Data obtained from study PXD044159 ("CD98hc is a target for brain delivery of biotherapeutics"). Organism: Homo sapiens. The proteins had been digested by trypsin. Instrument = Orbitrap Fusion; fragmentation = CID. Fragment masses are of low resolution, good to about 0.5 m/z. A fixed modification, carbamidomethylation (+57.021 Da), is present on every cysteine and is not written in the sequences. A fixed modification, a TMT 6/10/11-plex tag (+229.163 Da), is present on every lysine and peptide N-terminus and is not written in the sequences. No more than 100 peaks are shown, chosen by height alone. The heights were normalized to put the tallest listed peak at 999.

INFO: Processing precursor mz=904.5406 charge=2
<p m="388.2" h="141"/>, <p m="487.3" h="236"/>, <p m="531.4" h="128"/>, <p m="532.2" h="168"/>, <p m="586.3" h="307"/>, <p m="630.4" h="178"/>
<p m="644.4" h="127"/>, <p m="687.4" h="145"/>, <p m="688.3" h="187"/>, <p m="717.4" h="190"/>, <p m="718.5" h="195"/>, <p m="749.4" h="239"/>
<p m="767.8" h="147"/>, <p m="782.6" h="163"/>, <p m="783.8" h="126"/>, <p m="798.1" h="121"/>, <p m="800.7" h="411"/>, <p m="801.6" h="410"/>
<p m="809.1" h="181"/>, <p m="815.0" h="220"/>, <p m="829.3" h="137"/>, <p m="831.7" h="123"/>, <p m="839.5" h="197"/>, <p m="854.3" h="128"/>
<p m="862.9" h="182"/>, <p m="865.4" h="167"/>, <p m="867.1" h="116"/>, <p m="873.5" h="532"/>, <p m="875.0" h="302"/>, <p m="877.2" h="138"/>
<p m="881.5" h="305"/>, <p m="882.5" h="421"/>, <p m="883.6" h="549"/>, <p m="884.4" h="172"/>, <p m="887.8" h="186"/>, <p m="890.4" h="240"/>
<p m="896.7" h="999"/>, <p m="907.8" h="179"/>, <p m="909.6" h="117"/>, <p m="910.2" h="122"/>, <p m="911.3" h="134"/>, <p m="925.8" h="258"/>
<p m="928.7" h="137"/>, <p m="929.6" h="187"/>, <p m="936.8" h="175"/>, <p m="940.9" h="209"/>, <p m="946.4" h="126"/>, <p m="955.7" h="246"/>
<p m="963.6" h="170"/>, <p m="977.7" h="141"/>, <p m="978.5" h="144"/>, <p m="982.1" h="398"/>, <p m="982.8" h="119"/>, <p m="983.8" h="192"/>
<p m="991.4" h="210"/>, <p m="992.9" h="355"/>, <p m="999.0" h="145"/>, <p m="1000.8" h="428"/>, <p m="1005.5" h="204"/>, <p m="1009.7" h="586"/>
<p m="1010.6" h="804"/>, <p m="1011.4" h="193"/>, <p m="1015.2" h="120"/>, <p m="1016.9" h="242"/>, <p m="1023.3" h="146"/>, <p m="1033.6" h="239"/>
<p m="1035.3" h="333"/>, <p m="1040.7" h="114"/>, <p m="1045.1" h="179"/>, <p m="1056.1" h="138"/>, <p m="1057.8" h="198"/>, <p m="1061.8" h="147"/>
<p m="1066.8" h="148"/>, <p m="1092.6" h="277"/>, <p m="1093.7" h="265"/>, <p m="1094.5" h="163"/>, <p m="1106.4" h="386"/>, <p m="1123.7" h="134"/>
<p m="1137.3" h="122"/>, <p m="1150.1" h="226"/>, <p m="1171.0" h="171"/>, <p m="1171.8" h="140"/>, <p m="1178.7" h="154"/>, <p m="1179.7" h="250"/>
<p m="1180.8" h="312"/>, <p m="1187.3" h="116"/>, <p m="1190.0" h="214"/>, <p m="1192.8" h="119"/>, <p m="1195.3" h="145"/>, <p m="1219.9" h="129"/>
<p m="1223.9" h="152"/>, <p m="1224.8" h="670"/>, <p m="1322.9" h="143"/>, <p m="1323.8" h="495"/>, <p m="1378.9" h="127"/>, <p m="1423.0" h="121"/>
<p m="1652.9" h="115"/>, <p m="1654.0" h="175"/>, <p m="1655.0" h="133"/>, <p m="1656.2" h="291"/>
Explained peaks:
y_5: 881.5
y_8: 1178.7
y_10: 1378.9
b_3: 531.4
b_4: 630.4
b_5: 717.4
b_7-H2O: 909.6
Interpretation: SITVSPIPFFNK (strong, 90%)
Modified residues: only the fixed ones
Elemental formula: C81[13C]8H140N16[15N]2O21
Theoretical neutral mass: 1807.0650 Da
Share of listed intensity explained: 5%
Cleavages seen: 5 of 11
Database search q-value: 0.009
From protein: Auxilin (DNAJC6, O75061)
Order not fixed by the main ion series: S1-I2, P6-I7, P8-K12